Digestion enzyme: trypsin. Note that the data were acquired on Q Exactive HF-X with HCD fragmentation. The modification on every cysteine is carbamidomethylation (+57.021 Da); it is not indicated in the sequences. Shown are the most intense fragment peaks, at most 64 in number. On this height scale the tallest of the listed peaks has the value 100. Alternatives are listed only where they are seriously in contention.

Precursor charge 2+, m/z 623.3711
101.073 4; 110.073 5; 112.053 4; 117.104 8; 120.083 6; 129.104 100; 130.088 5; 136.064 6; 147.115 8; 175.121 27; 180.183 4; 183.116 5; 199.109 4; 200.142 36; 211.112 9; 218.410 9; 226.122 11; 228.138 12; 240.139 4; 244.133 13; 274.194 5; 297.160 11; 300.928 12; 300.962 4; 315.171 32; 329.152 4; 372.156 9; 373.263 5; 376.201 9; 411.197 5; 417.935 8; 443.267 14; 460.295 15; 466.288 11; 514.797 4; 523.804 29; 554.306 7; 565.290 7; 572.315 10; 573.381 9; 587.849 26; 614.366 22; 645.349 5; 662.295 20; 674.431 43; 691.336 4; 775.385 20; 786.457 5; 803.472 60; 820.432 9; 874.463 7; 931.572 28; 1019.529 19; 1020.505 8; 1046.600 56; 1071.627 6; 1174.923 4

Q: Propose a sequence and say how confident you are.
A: AKDKETLSVVR
Conf.: 99%

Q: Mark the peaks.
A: 803.472 = y7 | 1046.600 = y9 | 674.431 = y6 | 200.142 = b2 | 315.171 = b3 | 523.804 = y9++ | 931.572 = y8 | 175.121 = y1 | 587.849 = y10++ | 614.366 = precursor-H2O++ | 460.295 = y4 | 443.267 = b4 | 244.133 = KD internal | 297.160 = b3-H2O | 466.288 = y8++ | 572.315 = b5 | 573.381 = y5 | 554.306 = b5-H2O | 1071.627 = b10 | 274.194 = y2 | 373.263 = y3 | 183.116 = b2-NH3 | 514.797 = y9-H2O++

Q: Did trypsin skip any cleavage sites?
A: After K2 and K4; 2 in total.